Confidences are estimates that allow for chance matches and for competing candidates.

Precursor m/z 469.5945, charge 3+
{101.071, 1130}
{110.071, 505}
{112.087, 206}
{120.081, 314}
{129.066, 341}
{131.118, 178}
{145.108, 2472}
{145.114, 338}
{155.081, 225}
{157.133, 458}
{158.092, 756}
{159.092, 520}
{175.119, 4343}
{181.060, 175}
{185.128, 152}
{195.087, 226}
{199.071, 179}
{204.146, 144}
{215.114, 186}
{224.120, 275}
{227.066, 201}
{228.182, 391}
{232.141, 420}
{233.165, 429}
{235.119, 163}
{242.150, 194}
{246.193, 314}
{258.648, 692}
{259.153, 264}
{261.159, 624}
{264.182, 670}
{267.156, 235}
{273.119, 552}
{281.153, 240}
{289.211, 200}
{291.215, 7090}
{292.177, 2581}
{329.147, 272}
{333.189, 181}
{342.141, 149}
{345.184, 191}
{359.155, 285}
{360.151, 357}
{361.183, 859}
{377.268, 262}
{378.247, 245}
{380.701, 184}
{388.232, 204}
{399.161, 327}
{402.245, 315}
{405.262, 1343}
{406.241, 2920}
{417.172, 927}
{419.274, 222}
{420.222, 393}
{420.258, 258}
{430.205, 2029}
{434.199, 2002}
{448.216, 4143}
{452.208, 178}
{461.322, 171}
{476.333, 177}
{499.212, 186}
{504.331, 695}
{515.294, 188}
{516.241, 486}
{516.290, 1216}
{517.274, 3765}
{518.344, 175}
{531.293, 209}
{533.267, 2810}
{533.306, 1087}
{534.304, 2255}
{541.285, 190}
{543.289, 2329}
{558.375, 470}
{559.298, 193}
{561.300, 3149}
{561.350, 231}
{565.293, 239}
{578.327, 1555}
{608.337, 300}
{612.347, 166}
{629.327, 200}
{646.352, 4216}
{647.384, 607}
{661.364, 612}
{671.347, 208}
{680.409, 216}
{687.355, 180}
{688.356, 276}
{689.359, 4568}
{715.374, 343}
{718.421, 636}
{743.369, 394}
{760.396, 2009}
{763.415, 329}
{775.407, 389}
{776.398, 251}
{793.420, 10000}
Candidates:
* (itraq4)-SESLQALQDK(itraq4)	0.99
Theoretical neutral mass: 1405.7656 Da | Mass error: -2.8 ppm | Share of listed intensity explained: 49% | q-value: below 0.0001 | Source protein: Mitochondria-eating protein (Spata18, Q0P557) | Species: Mus musculus | Neutral mass: 1405.762 Da
Ion assignments: 291.215 y1 | 406.241 y2 | 534.304 y3 | 647.384 y4 | 718.421 y5 | 232.141 b1 | 361.183 b2 | 448.216 b3 | 561.300 b4 | 689.359 b5 | 760.396 b6 | 388.232 y2-H2O | 516.290 y3-H2O | 517.274 y3-NH3 | 258.648 y3-H2O^2 | 515.294 y8-NH3^2 | 430.205 b3-H2O | 543.289 b4-H2O | 671.347 b5-H2O | 743.369 b6-NH3 | 204.146 a1 | 333.189 a2 | 420.222 a3 | 533.306 a4 | 661.364 a5 | 157.133 int. AL-CO | 185.128 int. AL | 242.150 int. LQ | 101.071 Imm-Q | 145.108 tag ion

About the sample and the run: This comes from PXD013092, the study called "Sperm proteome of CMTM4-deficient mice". Taxonomy: Mus musculus. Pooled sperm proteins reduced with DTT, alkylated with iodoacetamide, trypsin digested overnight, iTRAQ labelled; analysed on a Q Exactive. Sample conditions: material: sperm; itraq mix: Cmtm4 knockout and wild type. Proteolysis: trypsin. Spectra from Q Exactive.